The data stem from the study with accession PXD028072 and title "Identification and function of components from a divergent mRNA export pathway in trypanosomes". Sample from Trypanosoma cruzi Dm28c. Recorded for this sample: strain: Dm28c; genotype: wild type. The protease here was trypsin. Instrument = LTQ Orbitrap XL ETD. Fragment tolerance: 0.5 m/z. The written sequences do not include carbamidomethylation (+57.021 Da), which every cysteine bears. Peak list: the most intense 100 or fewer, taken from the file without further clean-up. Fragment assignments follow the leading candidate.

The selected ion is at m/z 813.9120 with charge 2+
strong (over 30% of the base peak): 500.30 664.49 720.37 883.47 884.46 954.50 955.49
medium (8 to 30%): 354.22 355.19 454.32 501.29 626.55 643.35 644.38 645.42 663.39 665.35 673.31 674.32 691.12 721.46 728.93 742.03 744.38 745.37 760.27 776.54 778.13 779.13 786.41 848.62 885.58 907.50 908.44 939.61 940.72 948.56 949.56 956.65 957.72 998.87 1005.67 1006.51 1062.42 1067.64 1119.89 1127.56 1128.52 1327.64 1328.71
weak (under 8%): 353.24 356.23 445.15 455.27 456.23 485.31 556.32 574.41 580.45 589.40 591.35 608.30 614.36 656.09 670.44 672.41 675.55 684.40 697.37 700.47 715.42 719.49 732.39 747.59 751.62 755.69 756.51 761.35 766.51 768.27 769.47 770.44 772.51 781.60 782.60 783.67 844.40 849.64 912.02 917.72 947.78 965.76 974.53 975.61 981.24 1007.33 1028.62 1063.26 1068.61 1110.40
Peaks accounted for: 500.30 = y(4); 663.39 = y(5) +Y; 720.37 = y(6) +G; 883.47 = y(7) +Y; 954.50 = y(8) +A; 1067.64 = y(9) +I; 1327.64 = y(11) +PY; 664.49 = y(11)^2; 728.93 = y(12)^2 +E; 673.31 = b(6); 744.38 = b(7) +A; 907.50 = b(8) +Y; 1127.56 = b(10) +GY; 501.29 = y(4) M+1; 721.46 = y(6) M+1; 745.37 = b(7) M+1; 908.44 = b(8) M+1; 955.49 = y(8) M+1; 1068.61 = y(9) M+1; 1128.52 = b(10) M+1; 1328.71 = y(11) M+1
Assignment: AVEPYIAYGYPS[Formyl]LR [highly likely, 85%]
Formula: C77H111N17O22 | Calculated mass: 1625.8090 Da | Mass error: +0.3 ppm | Share of listed intensity explained: 45% | From protein: 60S ribosomal protein L7 (TCDM_01378, V5DR72) | Residues: 129-142 | Species: Trypanosoma cruzi | Neutral mass: 1625.809 Da | Order taken from the database: A1-V2, P4-Y5, P11-R14